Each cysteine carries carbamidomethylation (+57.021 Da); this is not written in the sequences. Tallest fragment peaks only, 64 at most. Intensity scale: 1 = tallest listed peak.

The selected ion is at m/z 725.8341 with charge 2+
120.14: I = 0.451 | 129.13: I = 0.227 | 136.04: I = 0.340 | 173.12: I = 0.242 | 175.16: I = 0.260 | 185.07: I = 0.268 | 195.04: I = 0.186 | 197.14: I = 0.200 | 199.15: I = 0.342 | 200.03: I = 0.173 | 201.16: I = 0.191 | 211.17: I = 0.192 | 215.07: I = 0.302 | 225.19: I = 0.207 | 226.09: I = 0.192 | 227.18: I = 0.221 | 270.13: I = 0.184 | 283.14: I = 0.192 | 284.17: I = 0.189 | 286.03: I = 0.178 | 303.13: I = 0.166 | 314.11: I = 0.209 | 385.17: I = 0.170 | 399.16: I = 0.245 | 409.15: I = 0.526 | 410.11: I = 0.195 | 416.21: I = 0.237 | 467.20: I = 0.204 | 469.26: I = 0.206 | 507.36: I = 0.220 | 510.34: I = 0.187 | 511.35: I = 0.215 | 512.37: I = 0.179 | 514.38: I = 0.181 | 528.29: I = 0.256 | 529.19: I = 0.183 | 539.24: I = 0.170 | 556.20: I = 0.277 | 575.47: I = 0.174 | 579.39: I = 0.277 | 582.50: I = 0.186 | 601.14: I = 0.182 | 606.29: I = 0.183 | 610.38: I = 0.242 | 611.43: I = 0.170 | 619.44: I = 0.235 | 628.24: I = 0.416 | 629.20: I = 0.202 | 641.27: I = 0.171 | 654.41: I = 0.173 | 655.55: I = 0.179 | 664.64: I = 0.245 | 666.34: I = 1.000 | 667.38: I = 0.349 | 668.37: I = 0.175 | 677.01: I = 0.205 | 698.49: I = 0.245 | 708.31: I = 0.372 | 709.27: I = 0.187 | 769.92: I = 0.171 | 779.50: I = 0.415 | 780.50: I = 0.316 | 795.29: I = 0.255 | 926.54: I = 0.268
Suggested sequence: ELS[+79.9663]DFISYLQR
Posterior probability: 0.99
Not ruled out: n/a
PTMs: phosphorylation on S3
Formula: C62H96N15O23P
Monoisotopic mass: 1449.6541 Da
Share of listed intensity explained: 30%
Protein match: Protein disulfide-isomerase A3 (PDIA3, P30101)
Organism: Homo sapiens
Measured neutral mass: 1449.654 Da
Residues whose order the peaks leave open: E1-S3
Identified fragments:
120.14 → Imm-F
136.04 → Imm-Y
175.16 → y1
215.07 → a2
225.19 → b2-H2O
303.13 → y2
410.11 → b3
416.21 → y3
579.39 → y4
666.34 → y5
667.38 → y5 isotope
677.01 → parent-H3PO4^2+
779.50 → y6
926.54 → y7

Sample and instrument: Species of origin: Homo sapiens. Conditions of this sample: material: fresh frozen brain tissue; clinical group: normal brain. Mass spectrometer used: Orbitrap Fusion Lumos. Expect fragment mass errors of up to 0.5 m/z.